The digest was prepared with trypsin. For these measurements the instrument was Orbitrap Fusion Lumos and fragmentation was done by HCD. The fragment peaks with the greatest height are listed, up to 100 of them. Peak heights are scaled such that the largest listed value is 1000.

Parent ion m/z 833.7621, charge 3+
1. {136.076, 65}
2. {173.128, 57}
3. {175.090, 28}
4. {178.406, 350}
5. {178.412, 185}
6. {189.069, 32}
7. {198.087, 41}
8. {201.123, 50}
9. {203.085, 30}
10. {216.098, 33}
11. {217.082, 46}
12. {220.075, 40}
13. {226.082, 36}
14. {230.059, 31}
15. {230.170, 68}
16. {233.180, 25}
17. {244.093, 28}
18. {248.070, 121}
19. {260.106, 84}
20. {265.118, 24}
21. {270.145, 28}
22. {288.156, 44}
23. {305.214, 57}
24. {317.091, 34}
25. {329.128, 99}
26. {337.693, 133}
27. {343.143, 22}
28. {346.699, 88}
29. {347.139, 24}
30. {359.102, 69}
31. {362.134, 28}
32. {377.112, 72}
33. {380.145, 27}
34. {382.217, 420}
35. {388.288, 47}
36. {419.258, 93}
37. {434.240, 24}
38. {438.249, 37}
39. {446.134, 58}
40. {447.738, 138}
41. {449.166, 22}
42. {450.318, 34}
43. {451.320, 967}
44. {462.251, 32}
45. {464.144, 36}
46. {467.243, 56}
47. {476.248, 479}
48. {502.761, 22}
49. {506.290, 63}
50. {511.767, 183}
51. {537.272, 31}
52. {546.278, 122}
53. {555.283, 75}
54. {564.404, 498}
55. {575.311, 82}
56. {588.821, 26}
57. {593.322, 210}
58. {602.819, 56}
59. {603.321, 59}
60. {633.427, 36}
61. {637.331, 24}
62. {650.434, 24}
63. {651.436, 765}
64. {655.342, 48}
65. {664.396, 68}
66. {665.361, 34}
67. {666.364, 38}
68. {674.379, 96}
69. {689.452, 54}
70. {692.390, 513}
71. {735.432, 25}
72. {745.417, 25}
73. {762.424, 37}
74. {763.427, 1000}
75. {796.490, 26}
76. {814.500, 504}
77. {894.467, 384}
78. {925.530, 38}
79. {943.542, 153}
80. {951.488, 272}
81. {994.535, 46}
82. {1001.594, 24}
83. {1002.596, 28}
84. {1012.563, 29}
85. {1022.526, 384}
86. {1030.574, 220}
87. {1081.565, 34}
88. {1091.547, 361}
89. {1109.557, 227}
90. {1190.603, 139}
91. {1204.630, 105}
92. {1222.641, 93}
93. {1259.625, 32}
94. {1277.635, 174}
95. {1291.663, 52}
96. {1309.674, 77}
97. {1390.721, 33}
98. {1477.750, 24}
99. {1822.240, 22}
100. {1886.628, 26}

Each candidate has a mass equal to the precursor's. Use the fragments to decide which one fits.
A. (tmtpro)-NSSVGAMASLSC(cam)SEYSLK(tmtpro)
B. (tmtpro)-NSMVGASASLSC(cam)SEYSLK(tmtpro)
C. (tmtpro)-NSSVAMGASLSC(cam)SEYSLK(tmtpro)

C - (tmtpro)-NSSVAMGASLSC(cam)SEYSLK(tmtpro). Matched b and y fragment ions: 19 for A, 18 for B and 21 for C.

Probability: 0.99
Labelled peaks: 136.076 -> Y immonium, 173.128 -> internal-SL-CO, 175.090 -> internal-AM-CO, 189.069 -> internal-MG, 198.087 -> internal-GAS-H2O, 201.123 -> internal-SL, 203.085 -> internal-AM, 216.098 -> internal-GAS, 217.082 -> internal-SE, 220.075 -> internal-SC(cam)-CO, 230.059 -> internal-SC(cam)-H2O, 248.070 -> internal-SC(cam), 260.106 -> internal-AMG, 270.145 -> internal-SLS-H2O, 288.156 -> internal-SLS, 305.214 -> whole tag, 347.139 -> internal-MGAS, 359.102 -> internal-C(cam)SE-H2O, 362.134 -> internal-SEY-H2O, 377.112 -> internal-C(cam)SE, 380.145 -> internal-SEY, 419.258 -> b1, 451.320 -> y1, 464.144 -> internal-SC(cam)SE, 506.290 -> b2, 564.404 -> y2, 575.311 -> b3-H2O, 593.322 -> b3, 633.427 -> y3-H2O, 651.436 -> y3, 664.396 -> a4, 674.379 -> b4-H2O, 692.390 -> b4, 735.432 -> a5, 745.417 -> b5-H2O, 763.427 -> b5, 796.490 -> y4-H2O, 814.500 -> y4, 894.467 -> b6, 925.530 -> y5-H2O, 943.542 -> y5, 951.488 -> b7, 994.535 -> a8, 1012.563 -> y6-H2O, 1022.526 -> b8, 1030.574 -> y6, 1081.565 -> a9, 1091.547 -> b9-H2O, 1109.557 -> b9, 1190.603 -> y7, 1204.630 -> b10-H2O, 1222.641 -> b10, 1259.625 -> y8-H2O, 1277.635 -> y8, 1291.663 -> b11-H2O, 1309.674 -> b11, 1390.721 -> y9, 1477.750 -> y10